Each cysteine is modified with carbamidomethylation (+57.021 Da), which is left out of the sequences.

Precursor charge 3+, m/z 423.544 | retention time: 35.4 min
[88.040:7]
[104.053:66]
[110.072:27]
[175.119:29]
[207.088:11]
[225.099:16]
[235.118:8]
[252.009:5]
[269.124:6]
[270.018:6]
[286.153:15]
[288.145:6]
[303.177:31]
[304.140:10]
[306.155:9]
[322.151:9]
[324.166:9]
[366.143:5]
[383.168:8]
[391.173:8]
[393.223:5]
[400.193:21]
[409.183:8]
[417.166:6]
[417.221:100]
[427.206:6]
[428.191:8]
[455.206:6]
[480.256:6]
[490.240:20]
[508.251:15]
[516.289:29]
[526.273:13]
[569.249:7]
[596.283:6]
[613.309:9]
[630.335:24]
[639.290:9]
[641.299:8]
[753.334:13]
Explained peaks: 104.05 imm(M), 110.07 imm(H), 175.12 y1, 207.09 internal-HS-H2O, 225.10 internal-HS, 235.12 internal-PH, 286.15 y2-NH3, 303.18 y2, 304.14 b3-H2O, 306.16 internal-HSV-H2O, 322.15 b3, 324.17 internal-HSV, 391.17 b4-H2O, 400.19 y3-NH3, 409.18 b4, 417.22 y3, 455.21 internal-HSVM, 480.26 a5, 490.24 b5-H2O, 508.25 b5, 516.29 y4, 613.31 y5-NH3, 630.34 y5, 639.29 b6, 753.33 b7
Top hit: SPHSVMNVNQR [confident]
Modifications: none; Share of listed intensity explained: 83%; Bond coverage: 8 of 10; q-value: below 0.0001; From protein: tRNA pseudouridine synthase A-like protein (LtaPh_1909300, A0A640KFM5); Residues: 193-203; Protein's organism: Leishmania tarentolae; Measured neutral mass: 1267.610 Da

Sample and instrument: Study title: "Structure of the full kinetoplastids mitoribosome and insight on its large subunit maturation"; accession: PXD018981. Species listed for the study: Leishmania tarentolae and Trypanosoma cruzi cruzi. Proteolysis: trypsin. Tandem mass spectra were obtained on Q Exactive.